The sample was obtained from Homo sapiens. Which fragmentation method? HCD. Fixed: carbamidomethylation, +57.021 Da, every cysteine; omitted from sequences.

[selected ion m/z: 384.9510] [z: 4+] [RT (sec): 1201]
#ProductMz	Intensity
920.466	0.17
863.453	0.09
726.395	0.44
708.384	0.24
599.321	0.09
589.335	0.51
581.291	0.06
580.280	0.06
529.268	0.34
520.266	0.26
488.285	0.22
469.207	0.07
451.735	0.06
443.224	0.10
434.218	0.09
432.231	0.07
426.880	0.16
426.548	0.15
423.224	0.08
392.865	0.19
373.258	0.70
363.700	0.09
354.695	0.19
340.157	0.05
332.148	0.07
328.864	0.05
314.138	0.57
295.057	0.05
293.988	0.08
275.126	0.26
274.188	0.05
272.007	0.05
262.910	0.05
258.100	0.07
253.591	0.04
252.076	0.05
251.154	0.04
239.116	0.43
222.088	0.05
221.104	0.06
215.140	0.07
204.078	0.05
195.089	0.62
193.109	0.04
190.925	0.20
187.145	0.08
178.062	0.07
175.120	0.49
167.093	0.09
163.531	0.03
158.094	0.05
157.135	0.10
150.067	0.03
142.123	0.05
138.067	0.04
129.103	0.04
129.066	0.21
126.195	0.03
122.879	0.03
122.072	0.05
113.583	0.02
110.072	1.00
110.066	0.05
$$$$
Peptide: GAITHHGHHTDVVR - 0.99
PTMs: none | Chemical formula: C65H101N25O19 | Precursor error: +2.8 ppm | Source protein: Armadillo repeat-containing protein 6 (ARMC6, Q6NXE6) | Residues: 227-240 | Organism: Homo sapiens | Measured neutral mass: 1535.775 Da | Order taken from the database: G1-A2, I3-H5
Annotated peaks: Imm-H (110.072), b2 (129.066), y1-NH3 (158.094), int. HG-CO (167.093), y1 (175.120), int. IT-CO (187.145), int. HG (195.089), int. IT (215.140), int. TH-H2O (221.104), int. TH (239.116), y2 (274.188), int. HH (275.126), int. HHG (332.148), y6-H2O(2+) (354.695), y6(2+) (363.700), y3 (373.258), y7-H2O(2+) (423.224), y7(2+) (432.231), y8-H2O(2+) (451.735), int. HHGH (469.207), y4 (488.285), y9-H2O(2+) (520.266), y9(2+) (529.268), y5 (589.335), y6-H2O (708.384), y6 (726.395), y7 (863.453), y8 (920.466)